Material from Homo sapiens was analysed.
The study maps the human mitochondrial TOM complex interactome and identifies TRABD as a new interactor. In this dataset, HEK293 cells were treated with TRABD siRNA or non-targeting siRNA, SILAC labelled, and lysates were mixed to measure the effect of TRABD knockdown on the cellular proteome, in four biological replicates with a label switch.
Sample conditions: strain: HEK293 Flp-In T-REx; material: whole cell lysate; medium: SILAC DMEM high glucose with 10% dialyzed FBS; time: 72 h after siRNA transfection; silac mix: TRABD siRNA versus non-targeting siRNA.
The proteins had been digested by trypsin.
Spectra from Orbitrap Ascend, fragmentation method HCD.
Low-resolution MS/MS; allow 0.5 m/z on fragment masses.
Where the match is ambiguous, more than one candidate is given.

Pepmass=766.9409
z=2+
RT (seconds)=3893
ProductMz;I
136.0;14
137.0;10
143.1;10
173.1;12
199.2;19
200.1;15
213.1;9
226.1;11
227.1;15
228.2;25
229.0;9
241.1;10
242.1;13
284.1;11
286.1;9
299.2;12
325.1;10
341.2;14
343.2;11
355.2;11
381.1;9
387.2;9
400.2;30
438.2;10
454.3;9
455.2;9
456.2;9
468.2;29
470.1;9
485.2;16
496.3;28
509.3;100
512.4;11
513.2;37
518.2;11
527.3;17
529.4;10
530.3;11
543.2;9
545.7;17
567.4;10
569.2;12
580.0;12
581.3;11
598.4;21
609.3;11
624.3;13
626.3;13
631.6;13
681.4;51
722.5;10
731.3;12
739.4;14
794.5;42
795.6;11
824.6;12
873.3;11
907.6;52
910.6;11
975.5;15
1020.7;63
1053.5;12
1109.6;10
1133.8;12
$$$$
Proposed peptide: GDINILLIGDPSVAK[+8.0142]
Confidence: very strong, 99%
Monoisotopic mass: 1531.8701 Da
Share of listed intensity explained: 53%
Bonds covered: 10 of 14
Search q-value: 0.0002
Protein's organism: Homo sapiens
Neutral mass: 1531.867 Da
Residues whose order the peaks leave open: G1-D2, G9-D10, P11-S12, A14-K15
Marked peaks: 173.1 [b2], 226.1 [y2], 286.1 [b3], 325.1 [y3], 341.2 [y7 2+], 400.2 [b4], 454.3 [y9 2+], 496.3 [b5-NH3], 509.3 [y5], 513.2 [b5], 567.4 [y11 2+], 598.4 [a6], 609.3 [b6-NH3], 624.3 [y6 or y12 2+], 626.3 [b6], 681.4 [y7], 722.5 [b7-NH3], 739.4 [b7], 794.5 [y8], 795.6 [y8 M+1], 907.6 [y9], 1020.7 [y10], 1133.8 [y11]